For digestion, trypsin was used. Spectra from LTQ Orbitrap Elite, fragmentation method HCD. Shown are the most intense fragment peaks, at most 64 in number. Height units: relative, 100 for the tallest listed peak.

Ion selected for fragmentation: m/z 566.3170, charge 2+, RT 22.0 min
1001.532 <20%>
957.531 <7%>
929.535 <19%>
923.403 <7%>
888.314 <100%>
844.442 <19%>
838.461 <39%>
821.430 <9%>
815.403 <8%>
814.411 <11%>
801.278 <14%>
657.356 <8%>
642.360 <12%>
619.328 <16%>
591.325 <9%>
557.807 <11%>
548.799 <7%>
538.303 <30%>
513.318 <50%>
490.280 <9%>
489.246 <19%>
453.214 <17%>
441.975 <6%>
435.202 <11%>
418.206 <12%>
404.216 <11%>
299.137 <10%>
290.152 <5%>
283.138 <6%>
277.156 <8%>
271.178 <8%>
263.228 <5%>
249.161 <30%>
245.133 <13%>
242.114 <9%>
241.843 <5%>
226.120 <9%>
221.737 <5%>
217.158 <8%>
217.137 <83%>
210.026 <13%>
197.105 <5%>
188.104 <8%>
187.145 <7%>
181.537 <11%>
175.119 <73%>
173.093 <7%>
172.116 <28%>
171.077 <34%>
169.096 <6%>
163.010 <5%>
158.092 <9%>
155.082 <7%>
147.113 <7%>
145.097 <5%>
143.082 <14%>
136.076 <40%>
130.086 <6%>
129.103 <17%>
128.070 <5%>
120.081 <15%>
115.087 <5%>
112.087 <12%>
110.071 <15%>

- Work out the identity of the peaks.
  Imm-R-NH3 112.087, Imm-Y 136.076, y1-NH3 158.092, y1 175.119, a2 249.161, y2-NH3 271.178, b2 277.156, b4 490.280, y4 513.318, p-NH3++ 557.807, a5 591.325, b5 619.328, y5 642.360, y7-NH3 838.461, b7 844.442, b8 957.531, y8-NH3 1001.532

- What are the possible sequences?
  LYGREPQLR - 98%

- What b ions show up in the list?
  b2, b4, b5, b7 and b8.

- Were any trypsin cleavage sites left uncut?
  1, after R4.